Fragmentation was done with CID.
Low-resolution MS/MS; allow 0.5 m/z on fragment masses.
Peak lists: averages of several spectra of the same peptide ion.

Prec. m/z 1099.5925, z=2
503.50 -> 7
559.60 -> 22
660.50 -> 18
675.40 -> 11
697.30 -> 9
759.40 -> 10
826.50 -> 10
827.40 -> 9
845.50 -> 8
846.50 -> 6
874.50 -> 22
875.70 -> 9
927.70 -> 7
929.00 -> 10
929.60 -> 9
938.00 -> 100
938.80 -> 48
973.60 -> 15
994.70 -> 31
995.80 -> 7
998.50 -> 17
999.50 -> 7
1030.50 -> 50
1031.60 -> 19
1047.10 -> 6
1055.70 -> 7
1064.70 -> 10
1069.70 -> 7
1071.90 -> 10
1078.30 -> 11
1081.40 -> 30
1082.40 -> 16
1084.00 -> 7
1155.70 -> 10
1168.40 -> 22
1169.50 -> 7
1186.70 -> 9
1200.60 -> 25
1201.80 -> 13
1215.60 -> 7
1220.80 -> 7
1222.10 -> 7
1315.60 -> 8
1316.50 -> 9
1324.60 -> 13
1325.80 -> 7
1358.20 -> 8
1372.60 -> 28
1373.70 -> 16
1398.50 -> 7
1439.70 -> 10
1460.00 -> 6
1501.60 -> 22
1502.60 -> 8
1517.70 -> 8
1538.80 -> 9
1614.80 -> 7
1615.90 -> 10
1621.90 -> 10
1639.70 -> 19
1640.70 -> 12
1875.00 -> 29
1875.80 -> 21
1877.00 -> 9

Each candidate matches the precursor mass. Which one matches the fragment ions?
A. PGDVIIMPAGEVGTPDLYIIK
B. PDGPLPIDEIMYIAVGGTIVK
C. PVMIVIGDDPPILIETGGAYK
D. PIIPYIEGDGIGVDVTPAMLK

Answer: D

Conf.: high, 99%
Ions assigned: y6 = 660.50; y7 = 759.40; y8 = 874.50; y9 = 973.60; y10 = 1030.50; y12 = 1200.60; y13 = 1315.60; y14 = 1372.60; y15 = 1501.60; y16 = 1614.80; y18 = 1875.00; y18^2+ = 938.00; y19^2+ = 994.70; b6 = 697.30; b7 = 826.50; b9 = 998.50; b10 = 1055.70; b11 = 1168.40; b13 = 1324.60; b14 = 1439.70; b15 = 1538.80; b16 = 1639.70; b16-H2O = 1621.90; b9 M+1 = 999.50; y10 M+1 = 1031.60; b11 M+1 = 1169.50; y14 M+1 = 1373.70; y15 M+1 = 1502.60; b16 M+1 = 1640.70; y18 M+1 = 1875.80